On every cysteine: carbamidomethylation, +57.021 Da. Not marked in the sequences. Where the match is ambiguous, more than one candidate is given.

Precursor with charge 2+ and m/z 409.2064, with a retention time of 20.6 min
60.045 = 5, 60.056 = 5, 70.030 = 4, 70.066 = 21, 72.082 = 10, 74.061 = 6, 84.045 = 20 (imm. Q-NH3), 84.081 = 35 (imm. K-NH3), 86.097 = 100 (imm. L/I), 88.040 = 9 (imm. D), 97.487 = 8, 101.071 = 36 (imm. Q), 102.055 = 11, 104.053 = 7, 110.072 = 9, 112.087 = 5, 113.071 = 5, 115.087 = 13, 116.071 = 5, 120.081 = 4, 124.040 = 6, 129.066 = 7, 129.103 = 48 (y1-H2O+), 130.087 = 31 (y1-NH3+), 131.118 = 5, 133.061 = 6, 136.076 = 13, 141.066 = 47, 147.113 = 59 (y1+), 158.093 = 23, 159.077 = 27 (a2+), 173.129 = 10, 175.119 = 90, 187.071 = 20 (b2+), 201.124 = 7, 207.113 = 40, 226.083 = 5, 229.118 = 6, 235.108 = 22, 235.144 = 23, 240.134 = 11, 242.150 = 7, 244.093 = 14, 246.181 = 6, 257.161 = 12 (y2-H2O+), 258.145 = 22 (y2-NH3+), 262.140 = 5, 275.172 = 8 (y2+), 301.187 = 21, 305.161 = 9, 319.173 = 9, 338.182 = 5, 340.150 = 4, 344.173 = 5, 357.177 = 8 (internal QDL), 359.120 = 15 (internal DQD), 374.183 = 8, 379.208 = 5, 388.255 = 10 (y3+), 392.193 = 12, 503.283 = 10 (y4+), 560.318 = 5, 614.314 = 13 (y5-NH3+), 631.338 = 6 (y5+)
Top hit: ADQDLQK, probability 0.99
Chemical formula: C33H56N10O14 | Calculated monoisotopic mass: 816.3977 Da | Precursor mass error: +0.6 ppm | Intensity explained: 47% | Cleavages seen: 5 of 6 | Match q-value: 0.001

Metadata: The sample: organism: Montipora capitata; material: coral tissue and skeletal matrix. Digested with trypsin. Acquisition: HCD on Q Exactive.